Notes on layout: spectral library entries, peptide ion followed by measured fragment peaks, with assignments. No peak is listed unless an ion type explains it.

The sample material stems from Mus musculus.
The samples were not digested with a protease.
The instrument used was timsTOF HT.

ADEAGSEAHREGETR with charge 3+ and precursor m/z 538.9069
187.068 3 b2
217.082 3 internal SE
298.101 5 b3-H2O
316.112 17 b3
434.208 8 y7-NH3++
476.889 15 y13+++
478.241 4 y8++
512.727 3 b10++
532.910 9 precursor-H2O+++
533.232 8 precursor-NH3+++
586.279 14 y10++
614.789 100 y11++
650.305 59 y12++
705.823 5 y13-H2O++
706.324 11 y13-NH3++
714.828 41 y13++
763.341 4 y14-H2O++
772.347 10 y14++
772.850 12 y14++ iso1
Conf.: 99%

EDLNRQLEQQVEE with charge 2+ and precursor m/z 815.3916
257.125 6 internal QQ
259.090 20 y2-H2O
277.102 13 y2
339.164 5 internal QVE-H2O
357.175 11 internal QVE
376.170 24 y3
386.166 9 internal EQQ
485.233 19 internal EQQV
486.221 13 y4-H2O
499.261 7 internal DLNR
504.229 43 y4
563.778 14 b9++
614.281 25 y5-H2O
618.798 6 b10-H2O++
619.295 21 b10-NH3++
627.811 100 b10++
632.290 21 y5
668.339 16 b11-H2O++
668.825 6 b11-NH3++
677.342 58 b11++
677.845 67 b11++ iso1
733.348 9 b12-NH3++
741.860 25 b12++
742.366 30 y12-NH3++
761.333 8 y6
806.382 6 precursor-H2O++
852.425 6 b7-NH3
869.448 39 b7
998.487 26 b8
1108.534 9 b9-H2O
1126.541 20 b9
1254.599 17 b10
Conf.: 99%

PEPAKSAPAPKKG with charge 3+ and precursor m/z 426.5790
204.131 7 y2
226.154 39 internal PK
227.102 15 b2
297.190 12 internal PAK
299.188 23 y6++
332.232 9 y3
341.181 14 b7++
354.250 25 internal PKK
394.244 19 internal PAPK
395.197 15 b4
429.283 100 y4
442.272 29 y9++
455.262 25 internal PAKSA
469.283 7 y10-NH3++
477.783 7 y10++
500.317 28 y5
517.317 13 y11-H2O++
522.340 16 internal PAPKK
523.285 11 b5
526.320 62 y11++
582.332 7 y12-NH3++
582.838 7 y12-NH3++ iso1
597.375 97 y6
663.354 8 b7-H2O
668.409 24 y7
755.444 27 y8
883.532 26 y9
Conf.: 99%

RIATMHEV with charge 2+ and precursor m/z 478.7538
229.117 5 y2-H2O
247.126 2 y2
278.157 4 b5-H2O++
355.691 35 b6++
370.158 1 internal TMH
384.191 8 y3
411.207 4 b7-H2O++
414.281 2 a4
420.214 27 b7++
424.260 3 b4-H2O
442.280 14 b4
469.748 16 precursor-H2O++
470.239 3 precursor-NH3++
515.230 2 y4
545.322 28 a5
555.310 2 b5-H2O
556.290 3 b5-NH3
573.320 100 b5
687.307 2 y6
710.379 25 b6
Conf.: 98%